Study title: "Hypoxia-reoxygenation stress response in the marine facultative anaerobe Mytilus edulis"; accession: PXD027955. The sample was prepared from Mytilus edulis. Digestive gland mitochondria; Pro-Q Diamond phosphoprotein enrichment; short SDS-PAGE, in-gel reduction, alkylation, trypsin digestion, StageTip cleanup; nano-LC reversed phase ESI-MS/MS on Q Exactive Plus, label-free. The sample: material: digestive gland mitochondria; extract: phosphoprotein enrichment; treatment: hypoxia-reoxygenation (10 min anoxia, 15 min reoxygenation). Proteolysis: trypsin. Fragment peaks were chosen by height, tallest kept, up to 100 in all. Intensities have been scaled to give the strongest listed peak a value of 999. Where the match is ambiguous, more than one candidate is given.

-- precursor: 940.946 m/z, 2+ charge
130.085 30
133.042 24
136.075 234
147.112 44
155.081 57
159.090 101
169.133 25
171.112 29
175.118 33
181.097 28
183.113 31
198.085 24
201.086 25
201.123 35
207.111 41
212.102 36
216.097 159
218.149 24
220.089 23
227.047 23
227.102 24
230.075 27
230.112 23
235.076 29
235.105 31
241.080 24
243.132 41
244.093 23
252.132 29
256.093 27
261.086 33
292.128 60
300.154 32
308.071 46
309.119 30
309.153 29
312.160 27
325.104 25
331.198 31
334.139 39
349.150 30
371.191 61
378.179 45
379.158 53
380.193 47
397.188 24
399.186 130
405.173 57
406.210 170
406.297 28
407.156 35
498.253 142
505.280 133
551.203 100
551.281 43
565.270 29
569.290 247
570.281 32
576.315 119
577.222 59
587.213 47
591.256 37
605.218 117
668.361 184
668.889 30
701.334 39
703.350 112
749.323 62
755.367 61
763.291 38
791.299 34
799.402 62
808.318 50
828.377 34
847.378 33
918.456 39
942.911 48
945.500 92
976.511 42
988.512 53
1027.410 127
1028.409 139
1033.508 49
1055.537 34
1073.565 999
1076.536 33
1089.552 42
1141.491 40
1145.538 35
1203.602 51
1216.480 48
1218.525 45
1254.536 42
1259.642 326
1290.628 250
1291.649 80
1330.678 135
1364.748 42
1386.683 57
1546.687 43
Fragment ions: y1-NH3+ (130.085), imm Y (136.075), y1+ (147.112), imm W (159.090), y2-NH3+ (201.123), y2+ (218.149), b3-H2O+ (256.093), internal AEV (300.154), internal NYA (349.150), internal AEVA (371.191), internal TNY (379.158), internal PTAE (399.186), y4+ (406.210), internal PTAEV (498.253), y5+ (505.280), b5+ (551.203), internal PTAEVA (569.290), y6+ (576.315), b6-NH3+ (605.218), b7-NH3+ (791.299), b7+ (808.318), y10+ (976.511), y11+ (1073.565), y12+ (1259.642), y13+ (1330.678)
Possible identities:
- GDTNYAWPTAEVAVMGAK (confidence 99%)
Chemical formula: C83H125N21O27S; Calculated mass: 1879.8774 Da; Intensity explained: 48%; Bond coverage: 9 of 17; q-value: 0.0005; Precursor neutral mass: 1879.877 Da; Residues the ladder does not order: G1-Y5, T9-V12, M15-G16